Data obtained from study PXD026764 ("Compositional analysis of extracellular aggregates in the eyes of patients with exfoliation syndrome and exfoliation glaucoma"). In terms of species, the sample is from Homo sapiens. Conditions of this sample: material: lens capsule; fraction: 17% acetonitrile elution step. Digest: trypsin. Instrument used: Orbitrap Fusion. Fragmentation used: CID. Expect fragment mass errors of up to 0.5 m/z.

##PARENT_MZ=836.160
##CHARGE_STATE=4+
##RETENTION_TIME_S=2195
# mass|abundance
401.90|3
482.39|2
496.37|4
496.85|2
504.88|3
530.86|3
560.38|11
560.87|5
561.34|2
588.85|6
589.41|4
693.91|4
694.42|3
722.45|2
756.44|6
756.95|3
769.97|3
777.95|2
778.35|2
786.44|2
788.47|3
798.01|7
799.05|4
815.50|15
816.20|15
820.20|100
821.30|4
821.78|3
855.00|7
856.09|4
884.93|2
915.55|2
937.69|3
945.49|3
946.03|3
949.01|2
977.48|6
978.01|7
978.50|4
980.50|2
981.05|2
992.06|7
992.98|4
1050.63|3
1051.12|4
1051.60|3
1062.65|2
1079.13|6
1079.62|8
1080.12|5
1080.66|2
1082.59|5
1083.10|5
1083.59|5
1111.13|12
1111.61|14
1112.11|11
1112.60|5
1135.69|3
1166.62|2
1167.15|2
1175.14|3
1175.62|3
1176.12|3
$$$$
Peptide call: [TMT6plex]-GDEGPIGHQGPIGQEGAP[Oxidation]GRP[Oxidation]GSP[Oxidation]GLP[Oxidation]GMP[Oxidation]GR
Confidence: very weak
Other contenders: [TMT6plex]-GDEGPIGHQGPIGQEGAPGRP[Oxidation]GSP[Oxidation]GLP[Oxidation]GM[Oxidation]P[Oxidation]GR (very weak); [TMT6plex]-GDEGPIGHQGPIGQEGAP[Oxidation]GRPGSP[Oxidation]GLP[Oxidation]GM[Oxidation]P[Oxidation]GR (very weak)
The fragments leave the site open.
Peaks accounted for, assuming the first:
mz,ion
401.90,b2
530.86,b3
560.38,b9^2
816.20,y8
855.00,b7
856.09,b7 isotope
1111.61,y23^2